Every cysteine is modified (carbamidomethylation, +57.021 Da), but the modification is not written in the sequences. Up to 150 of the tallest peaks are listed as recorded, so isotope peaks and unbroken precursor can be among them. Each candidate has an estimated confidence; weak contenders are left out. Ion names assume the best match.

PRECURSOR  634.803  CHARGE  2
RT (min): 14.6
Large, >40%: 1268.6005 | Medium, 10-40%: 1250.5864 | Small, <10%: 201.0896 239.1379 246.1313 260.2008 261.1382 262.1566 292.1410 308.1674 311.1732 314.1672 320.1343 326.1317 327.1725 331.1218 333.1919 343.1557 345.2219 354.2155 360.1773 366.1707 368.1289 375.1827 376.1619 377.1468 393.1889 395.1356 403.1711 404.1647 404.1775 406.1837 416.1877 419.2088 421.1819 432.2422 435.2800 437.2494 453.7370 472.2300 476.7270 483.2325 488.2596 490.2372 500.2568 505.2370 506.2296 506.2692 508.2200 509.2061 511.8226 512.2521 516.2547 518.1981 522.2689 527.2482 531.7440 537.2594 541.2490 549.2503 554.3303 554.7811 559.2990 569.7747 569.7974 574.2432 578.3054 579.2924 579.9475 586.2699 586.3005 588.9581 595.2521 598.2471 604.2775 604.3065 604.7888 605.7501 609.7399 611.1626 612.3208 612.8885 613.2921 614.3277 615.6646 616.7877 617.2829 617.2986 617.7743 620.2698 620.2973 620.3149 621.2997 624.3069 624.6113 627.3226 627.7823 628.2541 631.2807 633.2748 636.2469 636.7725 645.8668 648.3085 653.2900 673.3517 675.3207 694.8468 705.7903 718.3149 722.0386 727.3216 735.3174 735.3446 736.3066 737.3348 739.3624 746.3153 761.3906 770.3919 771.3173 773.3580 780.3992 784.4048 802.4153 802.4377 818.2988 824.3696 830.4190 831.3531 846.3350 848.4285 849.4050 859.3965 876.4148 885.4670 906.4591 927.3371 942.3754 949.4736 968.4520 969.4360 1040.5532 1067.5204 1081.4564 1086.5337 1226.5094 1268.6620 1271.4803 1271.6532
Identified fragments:
mz,ion
292.1410,a3
320.1343,b3
375.1827,y3-H2O
376.1619,y3-NH3
393.1889,y3
403.1711,b4-H2O
404.1775,b4-H2O 13C
421.1819,b4
508.2200,y4
516.2547,b5-H2O
579.2924,y10^2+
604.2775,y5-NH3
620.3149,a6
621.2997,y5
631.2807,b6-NH3
648.3085,b6
718.3149,y6-NH3
735.3446,y6
761.3906,b7
830.4190,y7-H2O
848.4285,y7
859.3965,b8-NH3
876.4148,b8
949.4736,y8
1086.5337,y9
1268.6005,p
Assignment: (-17.03)-QAHTLNIDMSR [near certain, 99%]
Molecular formula: C52H85N17O18S | Calculated monoisotopic mass: 1267.5979 Da | Bonds covered: 8 of 10 | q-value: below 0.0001 | Protein match: Type II secretion system protein E (Amuc_1586, B2ULL9) | Residues: 448-458 | Taxon: Akkermansia muciniphila

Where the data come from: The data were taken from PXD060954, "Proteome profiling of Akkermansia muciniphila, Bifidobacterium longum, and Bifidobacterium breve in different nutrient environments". The sample analysed here came from Akkermansia muciniphila ATCC BAA-835. Sample conditions: strain: ATCC BAA-835; treatment: monoculture; medium: BHI base medium; material: cell pellet; time: 24 h. Digestion protease: trypsin. Data acquired on timsTOF Pro.